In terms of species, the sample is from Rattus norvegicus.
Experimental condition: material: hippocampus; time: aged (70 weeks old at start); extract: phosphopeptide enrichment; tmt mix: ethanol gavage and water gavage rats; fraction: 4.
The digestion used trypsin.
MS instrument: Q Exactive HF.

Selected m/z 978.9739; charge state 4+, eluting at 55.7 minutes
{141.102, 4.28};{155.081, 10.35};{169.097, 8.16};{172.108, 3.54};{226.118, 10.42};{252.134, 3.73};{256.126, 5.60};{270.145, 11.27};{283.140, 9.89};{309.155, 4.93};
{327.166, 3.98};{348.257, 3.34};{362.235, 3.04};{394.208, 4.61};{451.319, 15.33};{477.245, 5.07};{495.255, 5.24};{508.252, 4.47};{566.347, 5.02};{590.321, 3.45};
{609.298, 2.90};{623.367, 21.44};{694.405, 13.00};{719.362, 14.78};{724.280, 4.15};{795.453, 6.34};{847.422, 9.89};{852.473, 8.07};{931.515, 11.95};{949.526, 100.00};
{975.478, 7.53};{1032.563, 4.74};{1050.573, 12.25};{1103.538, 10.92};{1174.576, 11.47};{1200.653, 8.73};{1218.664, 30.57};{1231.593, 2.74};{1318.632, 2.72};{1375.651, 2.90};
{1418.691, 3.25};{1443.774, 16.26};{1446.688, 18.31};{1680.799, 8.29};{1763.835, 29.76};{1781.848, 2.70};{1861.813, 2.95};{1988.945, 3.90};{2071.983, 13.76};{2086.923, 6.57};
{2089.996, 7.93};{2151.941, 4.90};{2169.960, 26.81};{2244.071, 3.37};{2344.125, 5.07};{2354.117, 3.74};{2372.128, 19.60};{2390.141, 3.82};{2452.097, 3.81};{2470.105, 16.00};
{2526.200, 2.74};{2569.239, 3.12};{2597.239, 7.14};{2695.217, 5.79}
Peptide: (tmtpro)-GGGGGEQQQAGSGAPHT(ph)PQTPGQPGAPATPGTAGDK(tmtpro)
Confidence: 0.80
Other contenders: (tmtpro)-GGGGGEQQQAGSGAPHTPQT(ph)PGQPGAPATPGTAGDK(tmtpro) [0.15]
Source protein: Nuclear receptor subfamily 2, group F, member 1 (Nr2f1, F2Z3S9); Location: 32-67; Organism: Rattus norvegicus; Neutral mass: 3911.866 Da
Ion assignments for the leading candidate: internal AP-28 = 141.102, internal PG = 155.081, internal AP = 169.097, internal PQ = 226.118, internal PAT-18 = 252.134, internal TPG = 256.126, internal PAT = 270.145, internal PGQ = 283.140, internal PQT-18 = 309.155, internal PQT = 327.166, b1 = 362.235, internal PGAPA = 394.208, y1 = 451.319, internal PGAPAT = 495.255, internal PGQPGA = 508.252, y2 = 566.347, b5 = 590.321, internal PQTPGQ = 609.298, y3 = 623.367, y4 = 694.405, b6 = 719.362, y5 = 795.453, b7 = 847.422, y6 = 852.473, y7-18 = 931.515, y7 = 949.526, b8 = 975.478, y8-18 = 1032.563, y8 = 1050.573, b9 = 1103.538, b10 = 1174.576, y10-18 = 1200.653, y10 = 1218.664, b11 = 1231.593, b12 = 1318.632, b13 = 1375.651, a14 = 1418.691, y13 = 1443.774, b14 = 1446.688, b16 = 1680.799, b17-98 = 1763.835, b17 = 1861.813, b19-98 = 1988.945, b19 = 2086.923, b20-98 = 2089.996, b20-18 = 2169.960, b22-98 = 2244.071, b23-98 = 2372.128, b23-18 = 2452.097, b23 = 2470.105, b25-98 = 2526.200, b26-98 = 2597.239, b26 = 2695.217